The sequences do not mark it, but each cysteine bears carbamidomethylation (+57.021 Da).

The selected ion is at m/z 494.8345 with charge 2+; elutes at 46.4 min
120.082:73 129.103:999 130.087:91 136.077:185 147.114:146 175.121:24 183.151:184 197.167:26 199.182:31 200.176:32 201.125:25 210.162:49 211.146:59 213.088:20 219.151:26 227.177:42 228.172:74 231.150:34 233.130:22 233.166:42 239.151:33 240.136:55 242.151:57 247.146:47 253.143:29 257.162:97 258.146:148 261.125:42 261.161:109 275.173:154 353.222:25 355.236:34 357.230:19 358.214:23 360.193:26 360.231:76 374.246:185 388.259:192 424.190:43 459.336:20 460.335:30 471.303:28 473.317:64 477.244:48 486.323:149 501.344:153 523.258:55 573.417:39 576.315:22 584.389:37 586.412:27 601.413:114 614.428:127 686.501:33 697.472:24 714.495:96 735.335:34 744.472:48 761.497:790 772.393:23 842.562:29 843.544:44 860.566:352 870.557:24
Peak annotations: y1 147.114 | y2 275.173 | y3 388.259 | y4 501.344 | y5 614.428 | y6 761.497 | y7 860.566 | b2 228.172 | b5 601.413 | b6 714.495 | b7 842.562 | y1-18 129.103 | y1-17 130.087 | y2-18 257.162 | y2-17 258.146 | y6-17 744.472 | y7-17 843.544 | b2-18 210.162 | b2-17 211.146 | b3-18 357.230 | b3-17 358.214 | b4-17 471.303 | b5-17 584.389 | b6-17 697.472 | a2 200.176 | a5 573.417 | a6 686.501 | parent-17^2 486.323 | internal-LL-28 199.182 | internal-VF-28 219.151 | internal-LL 227.177 | internal-FL-28 233.166 | internal-LQ 242.151 | internal-VF 247.146 | internal-FL 261.161 | internal-LLQ 355.236 | internal-VFL 360.231 | internal-FLL 374.246 | internal-VFLL 473.317 | immonium F 120.082
Leading candidate: KVFLLLQK
Estimated confidence: near certain, 99%
Mods: none
Monoisotopic mass: 987.6481 Da
Protein match: Cyclin-dependent kinase 19 (CDK19, Q9BWU1)
Location: 307-314
Taxon: Homo sapiens
Precursor neutral mass: 987.654 Da
Order not fixed by the main ion series: none

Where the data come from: Species: Homo sapiens. Fragmented by HCD.